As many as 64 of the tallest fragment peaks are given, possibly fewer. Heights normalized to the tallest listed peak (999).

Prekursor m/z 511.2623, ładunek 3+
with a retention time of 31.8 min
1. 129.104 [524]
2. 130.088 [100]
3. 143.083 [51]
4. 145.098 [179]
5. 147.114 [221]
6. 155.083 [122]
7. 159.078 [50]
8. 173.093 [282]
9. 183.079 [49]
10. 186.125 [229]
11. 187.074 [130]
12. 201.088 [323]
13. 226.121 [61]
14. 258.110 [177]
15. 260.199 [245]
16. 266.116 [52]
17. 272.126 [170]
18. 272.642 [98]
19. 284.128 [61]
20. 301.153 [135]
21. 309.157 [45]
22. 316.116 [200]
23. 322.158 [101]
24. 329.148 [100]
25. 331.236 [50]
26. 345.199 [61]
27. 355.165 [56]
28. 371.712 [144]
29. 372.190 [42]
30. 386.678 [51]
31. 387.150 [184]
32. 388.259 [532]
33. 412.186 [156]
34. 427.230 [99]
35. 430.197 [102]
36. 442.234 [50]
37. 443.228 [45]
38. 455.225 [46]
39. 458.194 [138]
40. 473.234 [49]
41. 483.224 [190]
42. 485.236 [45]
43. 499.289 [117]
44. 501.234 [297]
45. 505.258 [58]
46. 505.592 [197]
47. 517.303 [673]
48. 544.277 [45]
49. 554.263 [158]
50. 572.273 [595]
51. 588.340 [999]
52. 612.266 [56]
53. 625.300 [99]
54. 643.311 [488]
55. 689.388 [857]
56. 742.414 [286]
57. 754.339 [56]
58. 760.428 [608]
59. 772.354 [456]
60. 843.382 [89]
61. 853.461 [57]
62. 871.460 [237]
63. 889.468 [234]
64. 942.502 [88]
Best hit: GKDAEAAEATAEGALK
Certainty: 0.99
Close rivals: none
Formula: C63H106N18O26
Precursor mass error: +8.2 ppm
Cleavages seen: 14 of 15
Source protein: Nuclear receptor corepressor 2 (NCOR2, Q9Y618)
Order taken from the database: G1-K2
Peak identities:
588.340: y6
689.388: y7
517.303: y5
760.428: y8
572.273: b6
388.259: y4
129.104: y1-H2O
643.311: b7
772.354: b8
201.088: internal AE
501.234: b5
742.414: y8-H2O
173.093: internal AT
260.199: y2
871.460: y9-H2O
889.468: y9
186.125: b2
147.114: y1
316.116: internal DAE
505.592: p-NH3+++
483.224: b5-H2O
145.098: internal AT-CO
258.110: internal AEG
272.126: internal AEA
554.263: b6-H2O
371.712: y8-H2O++
301.153: b3
187.074: internal DA
155.083: internal AT-H2O
499.289: y5-H2O
322.158: b7++
329.148: internal AEGA
130.088: y1-NH3
625.300: b7-H2O
942.502: y10-H2O
284.128: b3-NH3
345.199: y7++
505.258: p-H2O+++
355.165: b4-NH3
754.339: b8-H2O
386.678: b8++
143.083: internal AA
159.078: internal DA-CO
331.236: y3
183.079: internal AE-H2O
544.277: a6
372.190: b4

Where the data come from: Derived from Homo sapiens. Protein cleavage by trypsin. Fragmentation was carried out by HCD.